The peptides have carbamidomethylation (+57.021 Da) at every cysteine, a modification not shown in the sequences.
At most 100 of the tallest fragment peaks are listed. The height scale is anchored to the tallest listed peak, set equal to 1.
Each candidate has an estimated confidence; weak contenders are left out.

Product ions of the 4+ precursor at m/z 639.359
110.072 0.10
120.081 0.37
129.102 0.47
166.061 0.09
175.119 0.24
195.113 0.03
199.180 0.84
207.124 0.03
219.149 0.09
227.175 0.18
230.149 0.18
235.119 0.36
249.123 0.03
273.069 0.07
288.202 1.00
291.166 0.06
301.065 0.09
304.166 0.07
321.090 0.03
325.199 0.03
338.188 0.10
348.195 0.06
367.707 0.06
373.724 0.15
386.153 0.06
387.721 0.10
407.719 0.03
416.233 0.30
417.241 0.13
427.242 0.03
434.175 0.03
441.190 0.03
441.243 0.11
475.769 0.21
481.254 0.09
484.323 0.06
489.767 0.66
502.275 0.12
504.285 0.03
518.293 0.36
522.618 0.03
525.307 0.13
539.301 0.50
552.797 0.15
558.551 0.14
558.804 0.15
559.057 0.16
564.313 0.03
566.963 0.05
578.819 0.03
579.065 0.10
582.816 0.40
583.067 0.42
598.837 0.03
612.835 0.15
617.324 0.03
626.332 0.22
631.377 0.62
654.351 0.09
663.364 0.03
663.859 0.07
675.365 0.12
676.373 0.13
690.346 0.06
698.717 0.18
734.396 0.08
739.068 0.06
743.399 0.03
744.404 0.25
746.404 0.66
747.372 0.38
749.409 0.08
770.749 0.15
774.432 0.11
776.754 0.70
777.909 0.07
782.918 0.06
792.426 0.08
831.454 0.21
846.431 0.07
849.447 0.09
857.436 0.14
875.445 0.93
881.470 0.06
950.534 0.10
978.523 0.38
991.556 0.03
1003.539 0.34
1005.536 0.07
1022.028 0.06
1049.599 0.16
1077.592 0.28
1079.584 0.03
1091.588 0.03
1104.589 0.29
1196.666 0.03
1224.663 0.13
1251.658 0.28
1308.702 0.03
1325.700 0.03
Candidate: LLPHIRGNVGFVFTKEDLTEIR - high
Molecular formula: C117H188N32O32; Theoretical neutral mass: 2553.4067 Da; Bond coverage: 14 of 21; Source protein: Large ribosomal subunit protein uL10 (RPLP0, P05388); Neutral mass: 2553.407 Da; Order taken from the database: I5-V9, G10-V12
Fragment assignments: 175.119: y1, 288.202: y2, 417.241: y3, 518.293: y4, 631.377: y5, 746.404: y6, 875.445: y7, 1003.539: y8, 502.275: y8++, 1104.589: y9, 552.797: y9++, 1251.658: y10, 626.332: y10++, 777.909: y13++, 698.717: y18+++, 744.404: y19+++, 558.551: y19++++, 776.754: y20+++, 582.816: y20++++, 227.175: b2, 857.436: y7-H2O, 617.324: y10-H2O++, 199.180: a2, 207.124: int. PH-CO, 230.149: int. TK, 235.119: int. PH, 249.123: int. FT, 304.166: int. VGF, 427.242: int. RGNV, 675.365: int. PHIRGN, 110.072: imm(H), 120.081: imm(F), 558.804: y19++++ 13C, 559.057: y19++++ 13C2, 583.067: y20++++ 13C

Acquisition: The sample is from Homo sapiens. Digested with trypsin. The experiment used HCD for fragmentation.